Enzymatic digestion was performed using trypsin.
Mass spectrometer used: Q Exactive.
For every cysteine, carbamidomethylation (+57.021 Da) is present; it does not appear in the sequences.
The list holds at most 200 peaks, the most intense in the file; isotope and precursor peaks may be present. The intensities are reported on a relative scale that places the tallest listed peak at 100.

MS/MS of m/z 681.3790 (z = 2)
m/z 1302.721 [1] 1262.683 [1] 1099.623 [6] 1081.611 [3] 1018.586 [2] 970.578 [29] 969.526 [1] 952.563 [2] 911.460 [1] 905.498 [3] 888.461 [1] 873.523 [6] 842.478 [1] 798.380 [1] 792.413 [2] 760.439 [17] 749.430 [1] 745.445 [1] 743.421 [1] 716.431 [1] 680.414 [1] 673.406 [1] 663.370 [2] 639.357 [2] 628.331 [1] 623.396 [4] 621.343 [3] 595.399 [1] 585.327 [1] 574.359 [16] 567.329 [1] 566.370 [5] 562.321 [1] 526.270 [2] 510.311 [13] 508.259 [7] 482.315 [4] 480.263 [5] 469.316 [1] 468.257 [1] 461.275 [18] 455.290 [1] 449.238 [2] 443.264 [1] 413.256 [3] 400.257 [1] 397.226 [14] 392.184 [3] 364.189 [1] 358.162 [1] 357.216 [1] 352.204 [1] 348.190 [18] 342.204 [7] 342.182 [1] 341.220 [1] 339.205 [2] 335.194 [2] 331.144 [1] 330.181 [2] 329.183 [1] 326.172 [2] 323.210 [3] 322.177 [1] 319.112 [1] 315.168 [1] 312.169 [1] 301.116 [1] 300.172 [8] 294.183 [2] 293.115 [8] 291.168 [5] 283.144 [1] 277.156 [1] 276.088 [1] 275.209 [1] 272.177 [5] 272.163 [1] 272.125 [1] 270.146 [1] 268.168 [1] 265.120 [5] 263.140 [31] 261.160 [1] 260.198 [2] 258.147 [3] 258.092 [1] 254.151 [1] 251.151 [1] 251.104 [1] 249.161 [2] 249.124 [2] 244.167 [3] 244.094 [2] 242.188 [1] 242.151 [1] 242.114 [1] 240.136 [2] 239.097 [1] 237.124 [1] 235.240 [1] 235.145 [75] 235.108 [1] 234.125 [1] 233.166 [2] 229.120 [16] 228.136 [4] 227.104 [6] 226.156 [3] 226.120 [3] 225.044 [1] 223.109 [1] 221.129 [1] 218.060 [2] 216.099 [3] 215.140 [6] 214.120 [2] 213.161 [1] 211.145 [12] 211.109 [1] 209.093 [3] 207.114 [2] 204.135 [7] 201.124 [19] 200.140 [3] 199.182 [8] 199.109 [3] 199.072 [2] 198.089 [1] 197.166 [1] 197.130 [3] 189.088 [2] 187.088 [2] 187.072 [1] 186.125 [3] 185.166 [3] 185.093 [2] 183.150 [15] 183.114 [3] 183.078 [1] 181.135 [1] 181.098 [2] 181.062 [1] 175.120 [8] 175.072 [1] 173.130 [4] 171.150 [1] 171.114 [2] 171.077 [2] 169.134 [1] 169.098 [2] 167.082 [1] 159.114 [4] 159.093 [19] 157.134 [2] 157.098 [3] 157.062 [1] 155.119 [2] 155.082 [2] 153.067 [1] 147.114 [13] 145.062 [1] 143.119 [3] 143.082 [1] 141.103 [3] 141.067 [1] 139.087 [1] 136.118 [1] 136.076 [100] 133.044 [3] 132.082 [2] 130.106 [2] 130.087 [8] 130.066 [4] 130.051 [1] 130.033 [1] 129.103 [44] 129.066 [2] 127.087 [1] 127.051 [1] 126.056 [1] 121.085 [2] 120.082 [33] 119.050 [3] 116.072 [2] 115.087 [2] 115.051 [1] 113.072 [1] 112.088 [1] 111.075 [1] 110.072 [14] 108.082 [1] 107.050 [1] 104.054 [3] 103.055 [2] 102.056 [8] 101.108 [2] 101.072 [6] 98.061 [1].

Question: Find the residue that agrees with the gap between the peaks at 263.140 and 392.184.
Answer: The observed gap, 129.044, agrees with the residue mass of glutamate (E), 129.043.

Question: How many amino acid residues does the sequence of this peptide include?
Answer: Residues: 12.

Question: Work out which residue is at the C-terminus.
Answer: Lysine, i.e. K.

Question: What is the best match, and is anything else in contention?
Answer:
#1 VYEPLWLIGSGK: 0.99

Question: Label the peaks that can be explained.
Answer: 101.108: imm. K, 102.056: imm. E, 127.051: int(GS-H2O), 129.103: y1-H2O, 130.087: y1-NH3, 136.076: imm. Y, 143.119: int(IG-CO), 145.062: int(GS), 147.114: y1, 159.093: imm. W, 171.114: int(IG), 183.150: int(PL-CO), 186.125: y2-H2O, 199.109: int(EP-CO), 204.135: y2, 209.093: int(EP-H2O), 211.145: int(PL), 227.104: int(EP), 235.145: a2, 240.136: int(IGS-H2O), 258.147: int(IGS), 263.140: b2, 265.120: int(YE-CO), 272.177: int(LW-CO), 291.168: y3, 293.115: int(YE), 300.172: int(LW), 315.168: int(IGSG), 330.181: y4-H2O, 348.190: y4, 364.189: a3, 392.184: b3, 397.226: int(PLW), 413.256: int(LWL), 443.264: y5-H2O, 461.275: y5, 510.311: int(PLWL), 526.270: int(EPLW), 574.359: y6, 623.396: int(PLWLI), 680.414: int(PLWLIG), 760.439: y7, 873.523: y8, 952.563: y9-H2O, 970.578: y9, 1081.611: y10-H2O, 1099.623: y10, 1262.683: y11